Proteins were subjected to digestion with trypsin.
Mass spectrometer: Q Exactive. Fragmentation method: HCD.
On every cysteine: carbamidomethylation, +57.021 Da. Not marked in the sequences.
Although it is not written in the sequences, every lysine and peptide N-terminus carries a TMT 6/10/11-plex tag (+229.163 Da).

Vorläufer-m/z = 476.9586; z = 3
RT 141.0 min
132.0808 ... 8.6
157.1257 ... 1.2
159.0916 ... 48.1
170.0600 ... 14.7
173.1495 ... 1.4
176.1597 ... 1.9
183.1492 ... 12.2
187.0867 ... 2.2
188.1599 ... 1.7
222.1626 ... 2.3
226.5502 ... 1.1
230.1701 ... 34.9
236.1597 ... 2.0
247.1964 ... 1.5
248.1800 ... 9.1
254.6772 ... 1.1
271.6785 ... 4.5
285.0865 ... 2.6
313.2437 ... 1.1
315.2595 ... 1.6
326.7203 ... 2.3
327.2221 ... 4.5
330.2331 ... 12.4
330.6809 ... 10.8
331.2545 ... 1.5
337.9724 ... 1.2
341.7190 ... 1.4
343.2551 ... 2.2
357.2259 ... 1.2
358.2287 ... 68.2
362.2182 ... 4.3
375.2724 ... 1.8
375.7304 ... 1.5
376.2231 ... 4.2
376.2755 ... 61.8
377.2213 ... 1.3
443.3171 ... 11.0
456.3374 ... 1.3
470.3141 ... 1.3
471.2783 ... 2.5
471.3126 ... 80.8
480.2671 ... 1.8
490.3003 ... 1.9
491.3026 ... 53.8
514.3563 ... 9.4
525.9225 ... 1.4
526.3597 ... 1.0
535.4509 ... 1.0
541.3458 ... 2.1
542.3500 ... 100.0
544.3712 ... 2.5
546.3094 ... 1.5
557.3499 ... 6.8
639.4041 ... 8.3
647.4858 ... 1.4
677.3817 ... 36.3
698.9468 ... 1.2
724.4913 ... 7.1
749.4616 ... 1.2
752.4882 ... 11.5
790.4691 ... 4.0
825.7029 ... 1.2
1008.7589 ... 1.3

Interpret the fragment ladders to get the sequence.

A neutral mass of 1427.854 Da follows from the precursor at m/z 476.9586 with charge 3+.

Reading the y ions from the C-terminus, with water plus a proton (19.018) as the start:
y1 376.2755: +357.2577 = K(+229.16)
y2 491.3026: +115.0271 = D
y3 677.3817: +186.0791 = W
y4 790.4691: +113.0874 = L/I
Subtract the last y ion from the whole peptide (MH+): 638.39 = a gap (residues unknown)

b series | from N-terminus | start H+ (1.007):
b1 358.2287: +357.2214 = Q with the terminal +229.16
b2 471.3126: +113.0839 = L/I
b3 542.3500: +71.0374 = A
b4 639.4041: +97.0541 = P
b5 752.4882: +113.0841 = L/I
Going from the last b ion to the whole peptide (MH+ minus water): 658.36 = a gap (residues unknown)

QLAPIWDK is the matched peptide, and its calculated mass is 1427.854 Da. Telling L from I takes more than these masses.

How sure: 99%
Annotation: 376.2755 is y1, 491.3026 is y2, 677.3817 is y3, 790.4691 is y4, 358.2287 is b1, 471.3126 is b2, 542.3500 is b3, 639.4041 is b4, 752.4882 is b5, 330.6809 is y3-NH3++, 330.2331 is a1, 443.3171 is a2, 514.3563 is a3, 724.4913 is a5, 471.2783 is precursor-NH3+++, 159.0916 is W immonium, 230.1701 is whole tag